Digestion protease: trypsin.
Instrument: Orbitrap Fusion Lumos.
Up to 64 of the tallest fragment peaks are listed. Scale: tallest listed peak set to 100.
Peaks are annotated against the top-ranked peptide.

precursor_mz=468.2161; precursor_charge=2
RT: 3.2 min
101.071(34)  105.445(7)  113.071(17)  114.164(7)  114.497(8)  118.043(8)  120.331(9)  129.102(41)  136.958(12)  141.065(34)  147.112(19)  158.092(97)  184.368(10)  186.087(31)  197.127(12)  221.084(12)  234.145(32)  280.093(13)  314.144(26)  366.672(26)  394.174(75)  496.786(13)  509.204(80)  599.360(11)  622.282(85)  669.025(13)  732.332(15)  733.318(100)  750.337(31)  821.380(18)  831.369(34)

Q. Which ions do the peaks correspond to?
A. {"y1+ +K": 147.112, "y2+ +S": 234.145, "y3+ +C[Carbamidomethyl]": 394.174, "y4+ +D": 509.204, "y5+ +L": 622.282, "y6+ +Q": 750.337, "y7+ +A": 821.380, "b2+ +NA": 186.087, "b3+ +Q": 314.144, "y1-H2O+": 129.102, "y6-H2O+": 732.332, "y6-NH3+": 733.318, "y6-H2O++": 366.672, "a2+": 158.092, "immonium Q": 101.071}

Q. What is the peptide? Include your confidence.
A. NAQLDC[Carbamidomethyl]SK
Certainty: 99%

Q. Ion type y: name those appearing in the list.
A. y1, y2, y3, y4, y5, y6 and y7.

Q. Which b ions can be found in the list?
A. b2 and b3.